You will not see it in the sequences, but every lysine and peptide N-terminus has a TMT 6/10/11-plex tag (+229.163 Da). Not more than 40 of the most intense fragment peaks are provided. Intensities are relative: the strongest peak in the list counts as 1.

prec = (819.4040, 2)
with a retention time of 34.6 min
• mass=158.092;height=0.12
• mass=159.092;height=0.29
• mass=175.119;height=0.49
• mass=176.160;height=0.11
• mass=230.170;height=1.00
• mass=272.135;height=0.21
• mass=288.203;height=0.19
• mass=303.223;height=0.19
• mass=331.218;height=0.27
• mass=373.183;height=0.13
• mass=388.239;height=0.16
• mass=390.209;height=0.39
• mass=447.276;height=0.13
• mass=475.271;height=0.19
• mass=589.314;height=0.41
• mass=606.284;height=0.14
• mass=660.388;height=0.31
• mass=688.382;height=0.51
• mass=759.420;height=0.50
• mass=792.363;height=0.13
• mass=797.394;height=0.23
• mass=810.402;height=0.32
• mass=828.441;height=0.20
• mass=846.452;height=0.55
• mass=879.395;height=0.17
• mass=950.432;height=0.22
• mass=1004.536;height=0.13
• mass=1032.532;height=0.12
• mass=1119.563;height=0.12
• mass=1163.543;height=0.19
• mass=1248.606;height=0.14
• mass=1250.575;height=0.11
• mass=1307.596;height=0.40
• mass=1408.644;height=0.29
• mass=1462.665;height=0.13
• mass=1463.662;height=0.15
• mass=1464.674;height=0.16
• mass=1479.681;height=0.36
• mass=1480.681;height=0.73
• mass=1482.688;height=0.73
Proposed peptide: TGSGGVASWSETNR, probability 90%
Elemental formula: C65[13C]4H109N20[15N]O25
Monoisotopic mass: 1636.8008 Da
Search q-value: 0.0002
Protein: Splicing factor 3A subunit 2 (Sf3a2, Q9VU15)
Location: 11-24
Precursor neutral mass: 1636.793 Da
Order not shown by the fragments: T12-N13
Peaks accounted for: 158.092 y1-NH3+, 159.092 imm W, 175.119 y1+, 230.170 intact tag, 272.135 y2-NH3+, 303.223 a1+, 331.218 b1+, 373.183 y3-NH3+, 388.239 b2+, 390.209 y3+, 447.276 a3+, 475.271 b3+, 589.314 b5+, 606.284 y5+, 660.388 a6+, 688.382 b6+, 759.420 b7+, 792.363 y6+, 810.402 precursor-H2O++, 828.441 b8-H2O+, 846.452 b8+, 879.395 y7+, 950.432 y8+, 1004.536 a9+, 1032.532 b9+, 1119.563 b10+, 1163.543 y11+, 1248.606 b11+, 1250.575 y12+, 1307.596 y13+

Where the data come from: Species of origin: Drosophila melanogaster. Sample details: run type: fraction series; strain: w1118; material: thorax (skeletal muscle), male; mixed conditions: age 1 week and 8 weeks; fraction: 13. Protease used: trypsin. Which instrument and fragmentation? Orbitrap Fusion and HCD.